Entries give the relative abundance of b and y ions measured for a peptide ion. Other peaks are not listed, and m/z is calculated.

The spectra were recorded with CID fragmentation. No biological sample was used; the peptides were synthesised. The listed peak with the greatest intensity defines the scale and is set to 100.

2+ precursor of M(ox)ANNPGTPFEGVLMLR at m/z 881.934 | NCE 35
* 288.203,2.49 = y2
* 333.123,1.05 = b3
* 419.243,5.86 = y3
* 447.166,16.56 = b4
* 532.328,13.93 = y4
* 544.218,1.53 = b5
* 581.818,0.15 = y10^2
* 601.240,4.65 = b6
* 610.329,1.20 = y11^2
* 631.396,1.83 = y5
* 658.855,7.37 = y12^2
* 688.417,9.61 = y6
* 702.288,31.40 = b7
* 715.877,9.22 = y13^2
* 772.898,6.26 = y14^2
* 808.417,1.96 = y15^2
* 817.460,9.45 = y7
* 946.409,1.90 = b9
* 964.528,0.82 = y8
* 1061.581,100.00 = y9
* 1075.451,2.73 = b10
* 1132.473,0.69 = b11
* 1162.629,11.65 = y10
* 1219.650,6.96 = y11
* 1231.541,5.05 = b12
* 1316.703,68.95 = y12
* 1344.625,6.95 = b13
* 1430.746,14.06 = y13
* 1475.666,3.05 = b14
* 1544.789,0.69 = y14
* 1588.750,4.43 = b15
* 1615.826,0.39 = y15

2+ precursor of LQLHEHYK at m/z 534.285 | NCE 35
* 242.150,41.24 = b2
* 310.176,19.70 = y2
* 311.171,2.38 = b5^2
* 355.234,9.09 = b3
* 357.172,2.10 = y5^2
* 379.701,1.46 = b6^2
* 413.714,15.65 = y6^2
* 447.235,24.76 = y3
* 461.233,7.06 = b7^2
* 477.743,12.44 = y7^2
* 492.293,12.62 = b4
* 576.278,22.49 = y4
* 621.336,15.14 = b5
* 713.337,51.95 = y5
* 758.394,31.93 = b6
* 826.421,100.00 = y6
* 921.458,30.79 = b7
* 954.479,1.30 = y7

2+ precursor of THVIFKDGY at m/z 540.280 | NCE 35
* 182.081,7.64 = y1
* 226.137,0.18 = b4^2
* 239.103,71.78 = y2
* 239.114,71.78 = b2
* 299.671,0.08 = b5^2
* 315.150,0.24 = y5^2
* 338.182,62.99 = b3
* 354.130,1.54 = y3
* 363.719,0.33 = b6^2
* 421.226,8.45 = y7^2
* 421.232,8.45 = b7^2
* 449.743,10.22 = b8^2
* 451.266,14.55 = b4
* 482.225,9.85 = y4
* 489.756,21.28 = y8^2
* 598.335,6.52 = b5
* 629.293,29.08 = y5
* 726.430,2.53 = b6
* 742.377,72.27 = y6
* 841.445,100.00 = y7
* 841.457,100.00 = b7
* 898.478,8.44 = b8
* 978.504,0.16 = y8

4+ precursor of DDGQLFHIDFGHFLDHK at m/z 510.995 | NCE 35
* 147.113,0.84 = y1
* 171.432,0.11 = y4^3
* 200.103,0.30 = y3^2
* 231.061,18.69 = b2
* 256.645,0.21 = y4^2
* 266.142,5.62 = y6^3
* 284.172,11.74 = y2
* 285.149,3.72 = y7^3
* 288.083,2.51 = b3
* 330.179,0.50 = y5^2
* 334.171,0.71 = y8^3
* 372.514,0.39 = y9^3
* 399.199,3.35 = y3
* 407.180,0.98 = b7^2
* 410.208,1.02 = y10^3
* 416.141,4.71 = b4
* 427.219,0.67 = y7^2
* 455.895,22.12 = y11^3
* 461.542,1.24 = b12^3
* 500.754,10.00 = y8^2
* 504.918,22.90 = y12^3
* 512.283,0.15 = y4
* 521.235,0.86 = b9^2
* 529.225,3.03 = b5
* 542.612,50.83 = y13^3
* 548.260,0.48 = b14^3
* 558.267,3.47 = y9^2
* 586.602,17.53 = b15^3
* 594.770,0.36 = b10^2
* 604.306,100.00 = y15^3
* 623.280,2.76 = b11^2
* 632.288,4.48 = b16^3
* 642.648,6.54 = y16^3
* 659.351,3.02 = y5
* 676.294,1.22 = b6
* 683.339,4.09 = y11^2
* 691.810,2.23 = b12^2
* 756.873,0.98 = y12^2
* 765.344,2.98 = b13^2
* 796.410,3.80 = y6
* 813.353,0.60 = b7
* 813.415,0.60 = y13^2
* 821.886,0.46 = b14^2
* 877.444,0.20 = y14^2
* 879.400,0.33 = b15^2
* 926.437,0.07 = b8
* 1041.464,0.10 = b9

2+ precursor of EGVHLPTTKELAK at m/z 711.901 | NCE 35
* 218.150,0.79 = y2
* 286.140,0.16 = b3
* 317.171,0.32 = b6^2
* 331.234,3.59 = y3
* 345.213,0.17 = y6^2
* 418.219,0.36 = b8^2
* 423.199,9.11 = b4
* 460.277,2.13 = y4
* 482.267,1.18 = b9^2
* 500.806,0.90 = y9^2
* 536.283,34.96 = b5
* 546.788,1.84 = b10^2
* 569.335,21.18 = y10^2
* 588.372,1.93 = y5
* 603.330,3.03 = b11^2
* 618.869,6.52 = y11^2
* 633.336,1.08 = b6
* 638.848,9.38 = b12^2
* 647.380,32.74 = y12^2
* 689.419,3.23 = y6
* 734.383,1.57 = b7
* 790.467,1.82 = y7
* 835.431,1.65 = b8
* 887.520,100.00 = y8
* 963.526,1.72 = b9
* 1000.604,21.26 = y9
* 1092.568,1.85 = b10
* 1137.663,2.43 = y10
* 1205.652,4.57 = b11
* 1236.731,0.27 = y11
* 1276.690,5.75 = b12
* 1293.753,0.36 = y12

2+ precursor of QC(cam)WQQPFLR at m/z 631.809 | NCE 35
* 266.666,0.18 = y4^2
* 288.203,3.23 = y2
* 289.096,4.45 = b2
* 330.695,0.16 = y5^2
* 394.724,0.46 = y6^2
* 435.271,2.93 = y3
* 475.176,5.52 = b3
* 487.764,5.97 = y7^2
* 532.324,100.00 = y4
* 567.779,3.47 = y8^2
* 603.234,6.06 = b4
* 660.383,32.06 = y5
* 731.293,6.92 = b5
* 788.441,13.82 = y6
* 828.346,0.39 = b6
* 974.521,16.02 = y7
* 975.414,3.85 = b7
* 1088.498,3.79 = b8
* 1134.551,0.20 = y8

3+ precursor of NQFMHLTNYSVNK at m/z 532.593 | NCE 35
* 224.132,0.13 = y4^2
* 243.109,10.56 = b2
* 261.156,1.30 = y2
* 305.663,1.09 = y5^2
* 329.642,0.66 = b5^2
* 360.224,2.64 = y3
* 362.685,1.62 = y6^2
* 386.184,1.25 = b6^2
* 390.177,3.55 = b3
* 413.209,1.15 = y7^2
* 436.708,3.84 = b7^2
* 447.256,9.54 = y4
* 469.751,1.75 = y8^2
* 493.729,1.67 = b8^2
* 521.218,89.70 = b4
* 538.280,2.69 = y9^2
* 575.261,2.20 = b9^2
* 603.800,14.78 = y10^2
* 610.320,6.18 = y5
* 618.777,0.55 = b10^2
* 658.277,1.65 = b5
* 668.311,7.27 = b11^2
* 677.335,100.00 = y11^2
* 724.362,8.00 = y6
* 725.333,4.54 = b12^2
* 741.364,7.36 = y12^2
* 771.361,0.78 = b6
* 825.410,3.10 = y7
* 872.408,0.61 = b7
* 938.494,1.42 = y8
* 986.451,0.21 = b8
* 1075.553,0.35 = y9
* 1149.515,0.03 = b9

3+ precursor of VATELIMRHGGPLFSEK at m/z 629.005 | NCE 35
* 272.160,2.26 = b3
* 276.155,0.91 = y2
* 312.174,0.80 = y5^2
* 360.700,0.77 = y6^2
* 363.187,2.86 = y3
* 389.211,0.44 = y7^2
* 401.203,2.29 = b4
* 417.721,0.62 = y8^2
* 457.760,3.12 = b8^2
* 486.251,9.00 = y9^2
* 510.256,4.51 = y4
* 514.287,3.88 = b5
* 526.289,7.78 = b9^2
* 554.800,9.13 = b10^2
* 564.301,11.55 = y10^2
* 583.311,8.04 = b11^2
* 623.340,25.83 = y5
* 631.837,0.09 = b12^2
* 686.364,40.16 = y12^2
* 688.379,2.48 = b13^2
* 720.393,4.30 = y6
* 742.906,36.11 = y13^2
* 758.412,1.17 = b7
* 761.914,4.75 = b14^2
* 777.414,6.14 = y7
* 805.430,3.03 = b15^2
* 807.427,26.95 = y14^2
* 834.436,11.93 = y8
* 857.951,100.00 = y15^2
* 869.951,17.11 = b16^2
* 893.469,29.10 = y16^2
* 914.513,4.84 = b8
* 971.495,4.58 = y9
* 1051.572,0.73 = b9
* 1108.593,0.18 = b10
* 1127.596,0.12 = y10
* 1165.615,0.18 = b11
* 1258.636,0.13 = y11
* 1262.667,0.10 = b12
* 1371.720,0.04 = y12
* 1375.751,0.02 = b13

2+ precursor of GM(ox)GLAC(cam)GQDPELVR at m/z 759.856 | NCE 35
* 205.064,0.04 = b2
* 262.086,4.01 = b3
* 274.187,6.04 = y2
* 375.170,7.01 = b4
* 387.271,8.01 = y3
* 446.207,11.17 = b5
* 457.241,0.32 = y8^2
* 516.314,2.28 = y4
* 537.256,4.44 = y9^2
* 572.774,5.05 = y10^2
* 606.237,10.00 = b6
* 613.367,100.00 = y5
* 629.316,2.85 = y11^2
* 657.827,10.68 = y12^2
* 663.259,2.26 = b7
* 728.394,48.46 = y6
* 731.345,4.18 = y13^2
* 791.317,8.44 = b8
* 856.452,9.46 = y7
* 906.344,51.71 = b9
* 913.474,50.68 = y8
* 1003.397,0.41 = b10
* 1073.504,55.47 = y9
* 1132.440,5.18 = b11
* 1144.542,51.42 = y10
* 1245.524,6.65 = b12
* 1257.626,2.22 = y11
* 1314.647,6.95 = y12
* 1344.592,17.82 = b13